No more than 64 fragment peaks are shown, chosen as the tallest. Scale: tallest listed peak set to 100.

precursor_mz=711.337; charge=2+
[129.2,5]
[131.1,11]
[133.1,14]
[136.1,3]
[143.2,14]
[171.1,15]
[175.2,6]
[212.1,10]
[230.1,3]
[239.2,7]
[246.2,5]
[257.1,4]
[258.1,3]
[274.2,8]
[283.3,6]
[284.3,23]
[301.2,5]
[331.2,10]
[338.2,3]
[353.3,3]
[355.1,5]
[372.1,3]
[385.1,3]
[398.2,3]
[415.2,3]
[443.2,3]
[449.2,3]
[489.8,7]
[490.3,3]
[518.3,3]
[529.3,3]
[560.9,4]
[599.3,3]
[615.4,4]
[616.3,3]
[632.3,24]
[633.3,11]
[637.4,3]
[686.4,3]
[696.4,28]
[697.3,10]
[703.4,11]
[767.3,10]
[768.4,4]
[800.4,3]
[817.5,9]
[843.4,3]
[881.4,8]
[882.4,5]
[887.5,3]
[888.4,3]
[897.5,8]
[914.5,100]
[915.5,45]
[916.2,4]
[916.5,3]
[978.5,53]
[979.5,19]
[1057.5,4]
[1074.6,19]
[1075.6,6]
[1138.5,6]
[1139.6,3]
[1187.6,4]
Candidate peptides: {"GLLC(cam)PNAPNM(ox)YR": 0.99}
PTMs: carbamidomethylation on C4 and oxidation on M10
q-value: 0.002
Precursor neutral mass: 1420.659 Da
Order not shown by the fragments: G1-L2, N9-M10
Ion assignments: y1 +R at 175.2, y2 +Y at 338.2, y4 +NM(ox) at 599.3, y5 +P at 696.4, y6 +A at 767.3, y7 +N at 881.4, y8 +P at 978.5, y8++ at 489.8, y9 +C(cam) at 1138.5, b2 +GL at 171.1, b3 +L at 284.3, b6-H2O at 637.4, a2 at 143.2, imm Y at 136.1, y5 M+1 at 697.3, y6 M+1 at 768.4, y7 M+1 at 882.4, y8 M+1 at 979.5, y9 M+1 at 1139.6

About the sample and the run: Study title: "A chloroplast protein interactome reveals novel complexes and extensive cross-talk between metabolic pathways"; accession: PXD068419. The biological material was derived from Chlamydomonas reinhardtii. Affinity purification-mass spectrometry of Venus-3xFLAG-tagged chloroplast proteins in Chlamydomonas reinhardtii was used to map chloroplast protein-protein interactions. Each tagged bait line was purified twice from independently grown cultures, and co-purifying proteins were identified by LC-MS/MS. Proteolysis was carried out with trypsin. For these measurements the instrument was Orbitrap Fusion Lumos. MS2 resolution: low (0.5 m/z tolerance).